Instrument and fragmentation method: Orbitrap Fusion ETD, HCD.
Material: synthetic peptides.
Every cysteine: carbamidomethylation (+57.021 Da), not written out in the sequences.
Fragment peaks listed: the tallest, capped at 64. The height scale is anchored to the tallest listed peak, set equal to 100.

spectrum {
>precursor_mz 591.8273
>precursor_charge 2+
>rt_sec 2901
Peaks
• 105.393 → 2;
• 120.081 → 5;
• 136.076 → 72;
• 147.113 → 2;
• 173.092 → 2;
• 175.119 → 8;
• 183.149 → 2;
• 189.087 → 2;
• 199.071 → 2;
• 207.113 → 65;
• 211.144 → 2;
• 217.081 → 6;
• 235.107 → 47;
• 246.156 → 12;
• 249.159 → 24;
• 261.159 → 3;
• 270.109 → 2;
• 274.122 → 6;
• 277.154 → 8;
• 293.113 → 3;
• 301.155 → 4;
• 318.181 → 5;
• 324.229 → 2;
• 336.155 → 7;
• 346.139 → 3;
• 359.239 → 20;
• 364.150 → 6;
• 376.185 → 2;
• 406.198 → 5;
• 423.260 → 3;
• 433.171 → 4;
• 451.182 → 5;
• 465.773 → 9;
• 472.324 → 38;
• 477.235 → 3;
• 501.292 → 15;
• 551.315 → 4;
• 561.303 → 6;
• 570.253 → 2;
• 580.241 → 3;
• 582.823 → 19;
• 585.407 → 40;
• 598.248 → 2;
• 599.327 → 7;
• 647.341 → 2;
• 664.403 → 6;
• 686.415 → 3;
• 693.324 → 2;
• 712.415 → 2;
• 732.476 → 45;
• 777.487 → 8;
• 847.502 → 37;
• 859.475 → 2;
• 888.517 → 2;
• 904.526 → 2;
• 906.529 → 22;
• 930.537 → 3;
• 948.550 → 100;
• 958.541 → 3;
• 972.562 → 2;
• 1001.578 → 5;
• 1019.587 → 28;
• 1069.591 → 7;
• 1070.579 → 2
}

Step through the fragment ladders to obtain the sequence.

The 2+ precursor at m/z 591.8273 corresponds to a neutral mass of 1181.640 Da.

Reading from the C-terminal end, the y series starts at water plus a proton (19.018):
y1 175.119: +156.101 = R
y2 246.156: +71.037 = A
y3 359.239: +113.083 = L/I
y4 472.324: +113.085 = L/I
y5 585.407: +113.083 = L/I
y6 732.476: +147.069 = F
y7 847.502: +115.026 = D
y8 948.550: +101.048 = T
y9 1019.587: +71.037 = A
Remaining mass between the last y ion and MH+: 163.06 = Y

b ions: N-terminus first, starting mass one proton (1.007):
b2 235.107: +234.100 = a gap (could be A + Y, or F + S, or H + P, in either order)
b3 336.155: +101.048 = T
b4 451.182: +115.027 = D
b5 598.248: +147.066 = F

The matching sequence is YATDFLLLAR, which has a calculated mass of 1181.644 Da. The steps do not tell L from I, so the letters chosen there are not shown by the ladders.

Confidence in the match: 99%
Peak annotations:
y1 +R: 175.119
y2 +A: 246.156
y3 +L: 359.239
y4 +L: 472.324
y5 +L: 585.407
y6 +F: 732.476
y7 +D: 847.502
y8 +T: 948.550
y9 +A: 1019.587
b2 +YA: 235.107
b3 +T: 336.155
b4 +D: 451.182
b5 +F: 598.248
y8-H2O: 930.537
y8-H2O^2+: 465.773
y9-H2O: 1001.578
y9-H2O^2+: 501.292
b4-H2O: 433.171
b5-H2O: 580.241
b6-H2O: 693.324
a2: 207.113
a5: 570.253
p-H2O^2+: 582.823
internal-AT: 173.092
internal-TD-CO: 189.087
internal-TD-H2O: 199.071
internal-TD: 217.081
internal-FL: 261.159
internal-TDF-H2O: 346.139
internal-TDF: 364.150
internal-DFL: 376.185
internal-TDFL: 477.235
F immonium: 120.081
Y immonium: 136.076